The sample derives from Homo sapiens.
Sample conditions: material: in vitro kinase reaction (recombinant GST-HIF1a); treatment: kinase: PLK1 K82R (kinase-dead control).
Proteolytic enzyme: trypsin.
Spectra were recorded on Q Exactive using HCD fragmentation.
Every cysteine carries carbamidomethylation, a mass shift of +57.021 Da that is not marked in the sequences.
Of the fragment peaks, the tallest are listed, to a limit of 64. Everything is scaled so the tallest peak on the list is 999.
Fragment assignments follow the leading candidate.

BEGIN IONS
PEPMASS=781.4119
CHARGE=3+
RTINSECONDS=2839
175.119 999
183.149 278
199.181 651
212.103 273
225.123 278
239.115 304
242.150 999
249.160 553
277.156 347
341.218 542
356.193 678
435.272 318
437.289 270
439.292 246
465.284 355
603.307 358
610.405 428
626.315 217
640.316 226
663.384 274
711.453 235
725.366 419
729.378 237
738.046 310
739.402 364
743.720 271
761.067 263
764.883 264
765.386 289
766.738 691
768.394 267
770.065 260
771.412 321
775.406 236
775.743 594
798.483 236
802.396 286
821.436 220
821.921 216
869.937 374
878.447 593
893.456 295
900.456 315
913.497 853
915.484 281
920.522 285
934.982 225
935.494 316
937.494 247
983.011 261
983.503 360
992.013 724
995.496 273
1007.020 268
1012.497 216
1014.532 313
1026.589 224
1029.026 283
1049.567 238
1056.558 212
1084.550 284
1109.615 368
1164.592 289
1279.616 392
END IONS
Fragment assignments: y1 at 175.12, y5 at 610.41, y6 at 711.45, y7 at 878.45, y20 3+ at 743.72, b2 at 242.15, b3 at 356.19, b2-NH3 at 225.12, parent-H2O 3+ at 775.41, parent-NH3 3+ at 775.74, int. INL at 341.22
Top hit: LQNINLAMSPLPTAETPKPLR with a calcium ion in place of two protons (+37.947 Da) (unlocalised)
Certainty: 40%
Observed mass: 2341.214 Da